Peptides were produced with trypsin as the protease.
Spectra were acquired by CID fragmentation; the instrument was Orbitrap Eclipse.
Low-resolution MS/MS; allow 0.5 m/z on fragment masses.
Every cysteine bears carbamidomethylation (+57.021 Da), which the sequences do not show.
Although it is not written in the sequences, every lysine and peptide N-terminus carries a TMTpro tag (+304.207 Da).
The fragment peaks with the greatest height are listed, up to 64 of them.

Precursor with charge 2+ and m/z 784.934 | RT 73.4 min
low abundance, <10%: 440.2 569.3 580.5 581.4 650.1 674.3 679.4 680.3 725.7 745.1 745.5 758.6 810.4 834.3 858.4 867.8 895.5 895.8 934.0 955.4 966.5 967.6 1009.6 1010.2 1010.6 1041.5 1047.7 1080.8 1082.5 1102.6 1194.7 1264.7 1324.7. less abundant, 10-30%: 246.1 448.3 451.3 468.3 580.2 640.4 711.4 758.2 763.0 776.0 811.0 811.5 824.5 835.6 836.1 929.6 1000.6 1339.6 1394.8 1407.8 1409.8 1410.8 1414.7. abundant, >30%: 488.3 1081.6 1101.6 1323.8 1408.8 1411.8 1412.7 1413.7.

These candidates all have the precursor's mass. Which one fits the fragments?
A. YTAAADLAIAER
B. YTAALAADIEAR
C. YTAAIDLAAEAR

B

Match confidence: confident
Identified fragments:
  246.1 y2
  488.3 y4
  674.3 y6
  745.5 y7
  858.4 y8
  929.6 y9
  1000.6 y10
  1101.6 y11
  468.3 b1
  569.3 b2
  640.4 b3
  711.4 b4
  824.5 b5
  895.5 b6
  966.5 b7
  1081.6 b8
  1194.7 b9
  1323.8 b10
  1394.8 b11
  440.2 a1
  776.0 p-H2O²⁺
  1082.5 b8+i
  1102.6 y11+i
  1324.7 b10+i